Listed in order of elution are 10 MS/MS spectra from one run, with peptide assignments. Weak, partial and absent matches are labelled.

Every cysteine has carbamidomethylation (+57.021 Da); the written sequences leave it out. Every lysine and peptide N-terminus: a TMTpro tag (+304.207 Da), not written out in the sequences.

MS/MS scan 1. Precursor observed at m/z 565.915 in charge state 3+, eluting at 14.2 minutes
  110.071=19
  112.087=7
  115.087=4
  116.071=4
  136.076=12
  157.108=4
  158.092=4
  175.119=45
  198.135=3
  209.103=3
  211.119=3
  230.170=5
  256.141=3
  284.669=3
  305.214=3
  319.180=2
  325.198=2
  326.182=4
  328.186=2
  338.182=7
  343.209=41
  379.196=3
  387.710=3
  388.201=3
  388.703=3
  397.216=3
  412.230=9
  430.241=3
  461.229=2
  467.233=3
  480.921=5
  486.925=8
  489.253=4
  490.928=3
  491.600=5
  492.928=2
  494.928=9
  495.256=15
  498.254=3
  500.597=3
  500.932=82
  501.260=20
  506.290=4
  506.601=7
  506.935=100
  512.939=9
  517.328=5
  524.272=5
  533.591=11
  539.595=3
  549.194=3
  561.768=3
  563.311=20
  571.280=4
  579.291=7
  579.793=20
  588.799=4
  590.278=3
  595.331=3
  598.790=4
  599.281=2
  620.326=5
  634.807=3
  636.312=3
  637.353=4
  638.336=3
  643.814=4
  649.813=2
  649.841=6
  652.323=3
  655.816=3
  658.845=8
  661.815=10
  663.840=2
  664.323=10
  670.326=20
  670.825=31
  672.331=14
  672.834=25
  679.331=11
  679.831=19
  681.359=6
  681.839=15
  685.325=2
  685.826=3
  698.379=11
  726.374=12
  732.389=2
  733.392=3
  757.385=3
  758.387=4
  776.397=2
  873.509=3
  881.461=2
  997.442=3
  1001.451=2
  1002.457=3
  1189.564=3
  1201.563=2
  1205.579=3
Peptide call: GGSGYHS(ph)RS(ph)PAR - high; alternatively GGSGY(ph)HSRS(ph)PAR - very low
Backbone bonds with an ion: 5 of 11
Neutral mass: 1694.723 Da
Peak identities (best match): 175.119 y1; 343.209 y3; 563.311 b4; 110.071 Imm-H; 726.374 b5; 136.076 Imm-Y; 698.379 a5; 412.230 y4-H3PO4; 112.087 Imm-R-NH3; 158.092 y1-NH3; 506.290 b3; 326.182 y3-NH3; 157.108 y1-H2O; 284.669 y5-H3PO4^2+; 305.214 intact tag; 325.198 y3-H2O

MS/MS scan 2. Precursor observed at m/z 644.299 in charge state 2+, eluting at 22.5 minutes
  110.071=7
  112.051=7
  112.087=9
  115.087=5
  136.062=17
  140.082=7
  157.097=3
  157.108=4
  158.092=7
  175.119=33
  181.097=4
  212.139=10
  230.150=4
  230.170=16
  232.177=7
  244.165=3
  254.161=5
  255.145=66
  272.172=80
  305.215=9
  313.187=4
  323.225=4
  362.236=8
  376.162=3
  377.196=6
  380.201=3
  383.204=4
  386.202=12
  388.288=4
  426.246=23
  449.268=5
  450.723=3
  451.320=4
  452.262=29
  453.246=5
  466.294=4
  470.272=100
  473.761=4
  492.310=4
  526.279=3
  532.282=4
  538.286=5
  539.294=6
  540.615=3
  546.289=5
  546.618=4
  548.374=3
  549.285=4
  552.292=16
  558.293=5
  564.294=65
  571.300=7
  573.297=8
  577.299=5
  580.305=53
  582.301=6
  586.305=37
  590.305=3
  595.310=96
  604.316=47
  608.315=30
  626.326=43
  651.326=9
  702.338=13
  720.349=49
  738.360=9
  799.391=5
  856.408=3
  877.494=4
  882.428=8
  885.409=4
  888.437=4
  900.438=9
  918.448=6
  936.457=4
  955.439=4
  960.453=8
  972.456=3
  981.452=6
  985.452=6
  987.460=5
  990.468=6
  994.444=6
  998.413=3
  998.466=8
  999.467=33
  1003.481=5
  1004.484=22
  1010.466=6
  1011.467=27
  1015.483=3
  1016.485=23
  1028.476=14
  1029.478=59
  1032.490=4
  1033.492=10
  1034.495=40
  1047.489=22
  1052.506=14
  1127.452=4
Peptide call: GSDSS(ph)PTPR - very high
Backbone bonds with an ion: 7 of 8
Neutral mass: 1286.583 Da
Peak identities: 470.272 y4; 595.310 parent-H3PO4^2+; 272.172 y2; 255.145 y2-NH3; 564.294 b3; 720.349 b5-H3PO4; 626.326 y6-H3PO4; 175.119 y1; 452.262 y4-H2O; 305.215 intact tag; 112.087 Imm-R-NH3; 651.326 b4; 362.236 b1; 158.092 y1-NH3; 539.294 y5-H3PO4; 918.448 b7-H3PO4; 546.289 b3-H2O; 254.161 y2-H2O; 453.246 y4-NH3; 449.268 b2; 157.108 y1-H2O; 998.413 b7-H2O

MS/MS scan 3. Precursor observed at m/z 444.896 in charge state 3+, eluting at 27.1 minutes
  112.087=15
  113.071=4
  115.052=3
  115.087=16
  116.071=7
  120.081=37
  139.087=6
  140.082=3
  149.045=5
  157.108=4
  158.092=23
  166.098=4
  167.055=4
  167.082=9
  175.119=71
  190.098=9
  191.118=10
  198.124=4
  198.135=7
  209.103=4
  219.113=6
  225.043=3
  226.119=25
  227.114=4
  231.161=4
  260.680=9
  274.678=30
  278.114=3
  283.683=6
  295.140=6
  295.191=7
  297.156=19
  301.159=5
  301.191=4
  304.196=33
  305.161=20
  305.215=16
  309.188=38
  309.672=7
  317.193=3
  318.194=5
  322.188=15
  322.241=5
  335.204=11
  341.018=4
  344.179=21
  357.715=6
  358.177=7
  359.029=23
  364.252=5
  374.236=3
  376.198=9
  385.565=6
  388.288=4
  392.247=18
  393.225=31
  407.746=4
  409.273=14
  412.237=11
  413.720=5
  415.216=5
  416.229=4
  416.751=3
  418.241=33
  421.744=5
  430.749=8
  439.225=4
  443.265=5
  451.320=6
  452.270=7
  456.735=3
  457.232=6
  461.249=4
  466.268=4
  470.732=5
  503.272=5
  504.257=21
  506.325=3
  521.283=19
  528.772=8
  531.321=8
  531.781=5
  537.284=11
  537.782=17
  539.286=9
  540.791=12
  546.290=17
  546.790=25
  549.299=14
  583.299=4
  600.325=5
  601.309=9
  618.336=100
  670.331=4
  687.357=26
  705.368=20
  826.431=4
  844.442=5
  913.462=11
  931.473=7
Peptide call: SRS(ph)PQAFR - very high
Backbone bonds with an ion: 7 of 7
Neutral mass: 1331.666 Da
Peak identities: 618.336 y5; 175.119 y1; 309.188 b3-H3PO4^2+; 120.081 Imm-F; 393.225 y3; 274.678 b2^2+; 687.357 a3; 226.119 internal PQ; 158.092 y1-NH3; 344.179 y6-H3PO4^2+; 504.257 y4-NH3; 305.161 y2-NH3; 521.283 y4; 297.156 internal PQA; 392.247 b1; 305.215 intact tag; 112.087 Imm-R-NH3; 322.188 y2; 412.237 parent-H3PO4^3+; 191.118 internal AF-CO; 376.198 y3-NH3; 601.309 y5-NH3; 531.321 b2-NH3; 309.672 y5^2+; 358.177 b3^2+; 357.715 b4-H3PO4^2+; 219.113 internal AF; 503.272 y4-H2O; 470.732 b5^2+; 301.159 y5-NH3^2+; 364.252 a1; 421.744 b5-H3PO4^2+; 198.124 internal PQ-CO; 439.225 parent-NH3^3+; 157.108 y1-H2O

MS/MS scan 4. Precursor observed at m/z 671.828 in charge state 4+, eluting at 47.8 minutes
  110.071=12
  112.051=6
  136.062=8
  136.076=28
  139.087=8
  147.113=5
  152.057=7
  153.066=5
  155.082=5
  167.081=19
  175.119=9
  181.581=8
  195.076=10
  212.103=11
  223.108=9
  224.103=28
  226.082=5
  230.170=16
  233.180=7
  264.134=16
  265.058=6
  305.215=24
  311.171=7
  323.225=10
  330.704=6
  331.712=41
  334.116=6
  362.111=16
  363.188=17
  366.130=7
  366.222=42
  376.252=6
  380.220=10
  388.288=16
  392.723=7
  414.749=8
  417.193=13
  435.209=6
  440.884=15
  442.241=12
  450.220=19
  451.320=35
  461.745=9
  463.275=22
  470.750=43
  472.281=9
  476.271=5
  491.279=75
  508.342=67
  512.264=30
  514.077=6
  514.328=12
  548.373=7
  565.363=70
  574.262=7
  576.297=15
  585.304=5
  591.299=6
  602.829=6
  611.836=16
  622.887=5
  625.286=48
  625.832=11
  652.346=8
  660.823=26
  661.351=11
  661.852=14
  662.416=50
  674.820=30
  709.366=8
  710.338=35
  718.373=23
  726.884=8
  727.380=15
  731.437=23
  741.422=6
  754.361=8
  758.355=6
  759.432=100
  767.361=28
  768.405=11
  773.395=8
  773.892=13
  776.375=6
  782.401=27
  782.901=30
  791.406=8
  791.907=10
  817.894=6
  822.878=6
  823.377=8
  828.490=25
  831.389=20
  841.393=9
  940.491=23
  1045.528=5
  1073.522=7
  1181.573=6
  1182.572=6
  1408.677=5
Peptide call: ADHRSS(ph)PNVANQPPS(ph)PGGK - high; alternatively ADHRS(ph)SPNVANQPPS(ph)PGGK - very low
Backbone bonds with an ion: 12 of 18
Neutral mass: 2683.283 Da
Peak identities (best match): 491.279 b2; 565.363 y3; 508.342 y2; 662.416 y4; 625.286 b8^2+; 470.750 b6-H3PO4^2+; 366.222 y5-H3PO4^2+; 331.712 y4^2+; 710.338 b10^2+; 451.320 y1; 674.820 b9^2+; 782.901 b12-H3PO4^2+ isotope; 512.264 y7^2+; 767.361 b11^2+; 782.401 b12-H3PO4^2+; 828.490 y6-H3PO4; 305.215 intact tag; 731.437 y5-H3PO4; 718.373 y11^2+; 940.491 b6-H3PO4; 831.389 b12^2+; 450.220 b9^3+; 362.111 internal PPS(ph); 576.297 y8^2+; 661.852 b10-H3PO4^2+ isotope; 417.193 b8^3+; 110.071 Imm-H; 625.832 b9-H3PO4^2+; 661.351 b10-H3PO4^2+; 212.103 internal PN; 709.366 y11-H2O^2+; 414.749 y6-H3PO4^2+; 823.377 b12-NH3^2+ isotope; 392.723 b4^2+; 311.171 internal PNV; 265.058 internal S(ph)P; 822.878 b12-NH3^2+; 376.252 b1; 758.355 b11-H2O^2+; 155.082 internal PG

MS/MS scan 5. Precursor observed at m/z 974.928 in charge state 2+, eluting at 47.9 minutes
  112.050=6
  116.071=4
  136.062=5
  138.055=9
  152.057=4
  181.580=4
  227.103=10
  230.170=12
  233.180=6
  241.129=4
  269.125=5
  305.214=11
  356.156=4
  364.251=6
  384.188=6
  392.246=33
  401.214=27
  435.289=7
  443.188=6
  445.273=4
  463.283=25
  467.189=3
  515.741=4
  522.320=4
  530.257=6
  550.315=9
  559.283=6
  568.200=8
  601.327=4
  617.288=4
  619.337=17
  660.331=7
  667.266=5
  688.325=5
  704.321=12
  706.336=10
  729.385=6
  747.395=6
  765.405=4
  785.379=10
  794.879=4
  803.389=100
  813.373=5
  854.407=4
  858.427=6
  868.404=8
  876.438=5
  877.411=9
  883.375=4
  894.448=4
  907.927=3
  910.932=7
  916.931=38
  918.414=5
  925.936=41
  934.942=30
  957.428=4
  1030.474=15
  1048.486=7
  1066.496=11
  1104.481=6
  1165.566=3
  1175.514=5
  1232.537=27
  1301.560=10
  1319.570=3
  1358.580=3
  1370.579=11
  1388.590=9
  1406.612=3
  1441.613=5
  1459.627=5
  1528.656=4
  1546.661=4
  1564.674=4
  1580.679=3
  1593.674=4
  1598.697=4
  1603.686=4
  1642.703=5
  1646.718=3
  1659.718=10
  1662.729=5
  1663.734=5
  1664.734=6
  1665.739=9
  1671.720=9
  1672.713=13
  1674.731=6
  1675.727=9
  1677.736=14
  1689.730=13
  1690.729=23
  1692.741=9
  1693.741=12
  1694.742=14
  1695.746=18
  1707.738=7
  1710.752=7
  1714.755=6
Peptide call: SASS(ph)GAEGDVSSEREP - high
Backbone bonds with an ion: 13 of 15
Neutral mass: 1947.841 Da
Peak identities: 803.389 y7; 925.936 parent-H3PO4^2+; 392.246 b1; 1232.537 y12; 401.214 y3; 463.283 b2; 619.337 b4-H3PO4; 704.321 y6; 305.214 intact tag; 785.379 y7-H2O; 227.103 y2-H2O; 1301.560 y13-H3PO4; 1388.590 y14-H3PO4; 550.315 b3; 868.404 b15-H3PO4^2+; 435.289 a2; 1048.486 b9-H3PO4; 530.257 y4; 364.251 a1; 747.395 b6-H3PO4; 1104.481 y10; 384.188 y3-NH3; 1175.514 y11; 1459.627 y15-H3PO4; 918.414 y8; 876.438 b7-H3PO4; 617.288 y5; 957.428 y9-H2O; 445.273 b2-H2O; 522.320 a3; 116.071 y1

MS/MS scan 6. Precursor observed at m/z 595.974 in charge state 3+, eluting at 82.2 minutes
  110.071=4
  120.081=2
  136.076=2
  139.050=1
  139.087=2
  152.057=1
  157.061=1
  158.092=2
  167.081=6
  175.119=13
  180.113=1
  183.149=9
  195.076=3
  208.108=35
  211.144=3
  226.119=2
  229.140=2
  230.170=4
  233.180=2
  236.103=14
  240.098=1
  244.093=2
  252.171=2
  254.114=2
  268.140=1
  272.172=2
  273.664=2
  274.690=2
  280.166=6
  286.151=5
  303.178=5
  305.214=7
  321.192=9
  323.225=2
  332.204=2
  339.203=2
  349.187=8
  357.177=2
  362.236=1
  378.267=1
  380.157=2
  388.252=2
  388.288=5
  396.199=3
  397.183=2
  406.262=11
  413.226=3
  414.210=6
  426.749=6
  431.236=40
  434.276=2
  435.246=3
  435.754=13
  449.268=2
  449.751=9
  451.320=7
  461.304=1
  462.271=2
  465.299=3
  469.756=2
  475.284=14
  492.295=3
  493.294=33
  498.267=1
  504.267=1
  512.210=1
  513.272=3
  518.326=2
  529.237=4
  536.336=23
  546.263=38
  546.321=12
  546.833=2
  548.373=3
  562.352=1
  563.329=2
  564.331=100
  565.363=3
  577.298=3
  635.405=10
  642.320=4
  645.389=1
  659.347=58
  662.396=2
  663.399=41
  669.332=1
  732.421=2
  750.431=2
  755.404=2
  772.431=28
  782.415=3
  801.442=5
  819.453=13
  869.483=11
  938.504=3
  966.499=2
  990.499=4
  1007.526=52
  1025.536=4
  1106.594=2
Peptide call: TSAVSS(ph)PLLDQQR - very high
Backbone bonds with an ion: 12 of 12
Neutral mass: 1784.900 Da
Peak identities: 564.331 b3; 659.347 y5; 663.399 b4; 431.236 y3; 546.263 y4; 493.294 b2; 772.431 y6; 536.336 a3; 475.284 b2-H2O; 819.453 b6-H3PO4; 175.119 y1; 546.321 b3-H2O; 406.262 b1; 869.483 y7; 635.405 a4; 183.149 internal PL-CO; 305.214 intact tag; 414.210 y3-NH3; 286.151 y2-NH3; 303.178 y2; 642.320 y5-NH3; 529.237 y4-NH3; 1025.536 y9-H3PO4; 211.144 internal PL; 938.504 y8-H3PO4; 413.226 y3-H2O; 435.246 y7^2+; 513.272 y9-H3PO4^2+; 465.299 a2; 158.092 y1-NH3; 750.431 b5; 244.093 internal DQ; 357.177 internal LDQ; 732.421 b5-H2O; 469.756 y8-H3PO4^2+; 755.404 y6-NH3; 645.389 b4-H2O; 378.267 a1

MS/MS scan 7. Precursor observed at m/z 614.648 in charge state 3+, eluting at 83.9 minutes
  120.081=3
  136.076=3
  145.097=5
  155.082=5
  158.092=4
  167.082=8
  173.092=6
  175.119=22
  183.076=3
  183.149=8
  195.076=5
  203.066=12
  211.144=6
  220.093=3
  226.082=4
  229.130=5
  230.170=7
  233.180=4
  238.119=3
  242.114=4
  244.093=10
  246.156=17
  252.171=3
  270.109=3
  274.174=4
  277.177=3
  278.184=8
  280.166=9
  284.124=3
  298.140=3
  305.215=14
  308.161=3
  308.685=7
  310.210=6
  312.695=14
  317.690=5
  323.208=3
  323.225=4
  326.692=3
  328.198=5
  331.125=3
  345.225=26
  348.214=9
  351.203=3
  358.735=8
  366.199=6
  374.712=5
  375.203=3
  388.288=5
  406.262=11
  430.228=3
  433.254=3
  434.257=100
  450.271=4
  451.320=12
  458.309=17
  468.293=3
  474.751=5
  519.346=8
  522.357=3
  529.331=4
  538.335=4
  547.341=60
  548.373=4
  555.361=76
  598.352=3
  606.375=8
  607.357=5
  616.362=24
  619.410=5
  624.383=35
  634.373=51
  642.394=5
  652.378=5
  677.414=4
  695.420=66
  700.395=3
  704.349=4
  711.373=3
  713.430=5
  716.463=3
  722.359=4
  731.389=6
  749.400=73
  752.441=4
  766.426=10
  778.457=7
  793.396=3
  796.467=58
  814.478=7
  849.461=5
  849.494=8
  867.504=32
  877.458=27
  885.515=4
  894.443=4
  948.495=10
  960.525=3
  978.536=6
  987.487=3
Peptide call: ELSDQATAS(ph)PIVAR - very high
Backbone bonds with an ion: 13 of 13
Neutral mass: 1840.922 Da
Peak identities: 434.257 b1; 555.361 y5; 749.400 b4; 695.420 y7-H3PO4; 547.341 b2; 796.467 y8-H3PO4; 634.373 b3; 624.383 y6-H3PO4; 867.504 y9-H3PO4; 877.458 b5; 345.225 y3; 616.362 b3-H2O; 175.119 y1; 458.309 y4; 246.156 y2; 312.695 y6-H3PO4^2+; 305.215 intact tag; 203.066 internal SD; 406.262 a1; 244.093 internal DQ; 948.495 b6; 348.214 y7-H3PO4^2+; 183.149 internal PI-CO; 278.184 y5^2+; 606.375 a3; 519.346 a2; 731.389 b4-H2O; 173.092 internal AT; 211.144 internal PI; 310.210 internal PIV; 229.130 y2-NH3; 328.198 y3-NH3; 849.461 a5; 155.082 internal AT-H2O; 145.097 internal AT-CO; 529.331 b2-H2O; 894.443 y8; 158.092 y1-NH3; 704.349 y6-H2O; 538.335 y5-NH3; 722.359 y6; 793.396 y7; 331.125 internal SDQ

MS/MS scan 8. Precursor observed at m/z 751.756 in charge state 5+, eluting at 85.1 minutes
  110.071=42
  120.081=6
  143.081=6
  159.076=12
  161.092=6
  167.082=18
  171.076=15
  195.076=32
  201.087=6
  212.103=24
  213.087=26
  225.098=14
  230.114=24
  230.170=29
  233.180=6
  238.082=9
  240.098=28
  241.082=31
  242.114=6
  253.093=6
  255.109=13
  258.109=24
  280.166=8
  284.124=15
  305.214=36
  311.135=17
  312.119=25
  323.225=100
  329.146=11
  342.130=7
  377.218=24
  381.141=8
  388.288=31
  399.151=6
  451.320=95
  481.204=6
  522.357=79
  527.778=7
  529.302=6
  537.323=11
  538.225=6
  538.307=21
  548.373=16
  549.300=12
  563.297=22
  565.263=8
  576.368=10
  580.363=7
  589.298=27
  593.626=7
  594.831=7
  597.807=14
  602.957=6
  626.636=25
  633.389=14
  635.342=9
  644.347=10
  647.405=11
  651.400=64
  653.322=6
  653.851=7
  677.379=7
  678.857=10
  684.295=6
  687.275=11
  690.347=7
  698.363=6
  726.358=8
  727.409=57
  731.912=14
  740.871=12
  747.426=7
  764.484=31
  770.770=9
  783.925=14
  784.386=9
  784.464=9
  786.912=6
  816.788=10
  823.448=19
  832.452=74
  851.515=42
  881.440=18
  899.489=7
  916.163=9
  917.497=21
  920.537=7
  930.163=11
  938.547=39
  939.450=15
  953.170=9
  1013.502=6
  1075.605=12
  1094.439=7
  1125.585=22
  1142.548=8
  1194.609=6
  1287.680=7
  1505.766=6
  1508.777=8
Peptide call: QEASTGQS(ph)PEDHASLAPPLS(ph)PDHSSLEAK - very low; alternatively QEAS(ph)TGQSPEDHASLAPPLS(ph)PDHSSLEAK - very low; alternatively QEAST(ph)GQSPEDHASLAPPLS(ph)PDHSSLEAK - very low; alternatively QEASTGQSPEDHAS(ph)LAPPLS(ph)PDHSSLEAK - very low
Neutral mass: 3753.744 Da
Peak identities (best match): 451.320 y1; 522.357 y2; 832.452 y13-H3PO4^2+; 651.400 y3; 110.071 Imm-H; 851.515 y5; 938.547 y6; 305.214 intact tag; 764.484 y4; 538.307 y7^2+; 881.440 y13^2+; 783.925 y12-H3PO4^2+; 633.389 y3-H2O; 1075.605 y7; 687.275 internal PPLS(ph)PD; 678.857 y10-H3PO4^2+; 644.347 y9^2+; 784.386 y11^2+; 635.342 y9-H2O^2+; 1287.680 y9; 342.130 internal PED; 920.537 y6-H2O; 529.302 y7-H2O^2+

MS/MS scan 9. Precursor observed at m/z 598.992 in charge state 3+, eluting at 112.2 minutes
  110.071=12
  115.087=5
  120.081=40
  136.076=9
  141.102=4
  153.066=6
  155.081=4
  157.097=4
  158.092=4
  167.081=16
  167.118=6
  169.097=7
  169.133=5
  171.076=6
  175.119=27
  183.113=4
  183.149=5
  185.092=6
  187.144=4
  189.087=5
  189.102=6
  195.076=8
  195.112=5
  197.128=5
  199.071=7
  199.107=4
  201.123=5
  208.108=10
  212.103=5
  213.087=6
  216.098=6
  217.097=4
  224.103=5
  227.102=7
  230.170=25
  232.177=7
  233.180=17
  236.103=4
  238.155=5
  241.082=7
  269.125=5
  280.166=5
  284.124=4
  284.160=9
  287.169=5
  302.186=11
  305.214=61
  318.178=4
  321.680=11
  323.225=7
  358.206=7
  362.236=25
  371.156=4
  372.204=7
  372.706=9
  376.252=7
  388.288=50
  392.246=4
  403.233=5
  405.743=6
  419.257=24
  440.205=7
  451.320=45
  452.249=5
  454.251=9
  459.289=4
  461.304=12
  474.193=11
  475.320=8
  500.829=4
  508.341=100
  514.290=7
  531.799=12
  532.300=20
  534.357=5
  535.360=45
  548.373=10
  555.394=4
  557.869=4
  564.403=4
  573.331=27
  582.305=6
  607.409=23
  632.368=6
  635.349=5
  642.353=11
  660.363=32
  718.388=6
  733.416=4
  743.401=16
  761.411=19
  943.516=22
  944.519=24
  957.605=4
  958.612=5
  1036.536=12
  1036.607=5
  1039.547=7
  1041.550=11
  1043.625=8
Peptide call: GGPGSTLS(ph)FVGK - high; alternatively GGPGST(ph)LSFVGK - very low
Backbone bonds with an ion: 8 of 11
Neutral mass: 1793.954 Da
Peak identities (best match): 508.341 y2; 305.214 intact tag; 451.320 y1; 120.081 Imm-F; 660.363 b5; 573.331 b4; 362.236 b1; 419.257 b2; 944.519 b8-H3PO4 isotope; 607.409 y3; 943.516 b8-H3PO4; 761.411 b6; 743.401 b6-H2O; 642.353 b5-H2O; 632.368 a5; 212.103 internal GPG; 733.416 a6

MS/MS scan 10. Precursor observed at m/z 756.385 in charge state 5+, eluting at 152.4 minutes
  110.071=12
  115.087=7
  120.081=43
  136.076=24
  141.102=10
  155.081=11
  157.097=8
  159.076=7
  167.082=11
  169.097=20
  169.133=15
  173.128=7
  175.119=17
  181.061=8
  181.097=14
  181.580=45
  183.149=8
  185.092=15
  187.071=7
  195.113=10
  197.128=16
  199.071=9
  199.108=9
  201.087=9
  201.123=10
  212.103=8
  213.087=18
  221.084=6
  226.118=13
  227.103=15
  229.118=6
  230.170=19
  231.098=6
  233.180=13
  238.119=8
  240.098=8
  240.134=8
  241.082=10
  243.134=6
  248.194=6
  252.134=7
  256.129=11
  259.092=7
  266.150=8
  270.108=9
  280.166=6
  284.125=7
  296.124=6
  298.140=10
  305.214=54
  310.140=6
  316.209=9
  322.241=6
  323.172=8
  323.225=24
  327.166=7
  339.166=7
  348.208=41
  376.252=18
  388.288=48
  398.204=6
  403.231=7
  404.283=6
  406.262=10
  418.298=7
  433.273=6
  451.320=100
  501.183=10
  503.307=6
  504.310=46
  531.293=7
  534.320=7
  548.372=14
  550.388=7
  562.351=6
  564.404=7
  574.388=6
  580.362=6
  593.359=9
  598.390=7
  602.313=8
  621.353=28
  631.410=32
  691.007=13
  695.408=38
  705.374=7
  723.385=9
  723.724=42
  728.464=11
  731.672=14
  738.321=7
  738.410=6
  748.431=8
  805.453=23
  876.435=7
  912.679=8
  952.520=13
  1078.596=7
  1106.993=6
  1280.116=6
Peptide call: AQPFGFIDSDTDAEEERIPAT(ph)PVVIPM(ox)K - low; alternatively AQPFGFIDS(ph)DTDAEEERIPATPVVIPM(ox)K - very low; alternatively AQPFGFIDSDT(ph)DAEEERIPATPVVIPM(ox)K - very low
Neutral mass: 3776.889 Da
Peak identities (best match): 451.320 y1; 305.214 intact tag; 504.310 b2; 120.081 Imm-F; 348.208 y3^2+; 695.408 y3; 631.410 y3-CH4SO; 805.453 b5; 376.252 b1; 952.520 b6; 316.209 y3-CH4SO^2+; 748.431 b4

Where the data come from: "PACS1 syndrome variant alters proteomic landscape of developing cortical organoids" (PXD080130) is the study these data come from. Taxon: Homo sapiens. Conditions of this sample: material: cortical organoids. Peptides were generated by digestion with trypsin. Peptides were fragmented with HCD and the spectra were recorded on Orbitrap Fusion Lumos.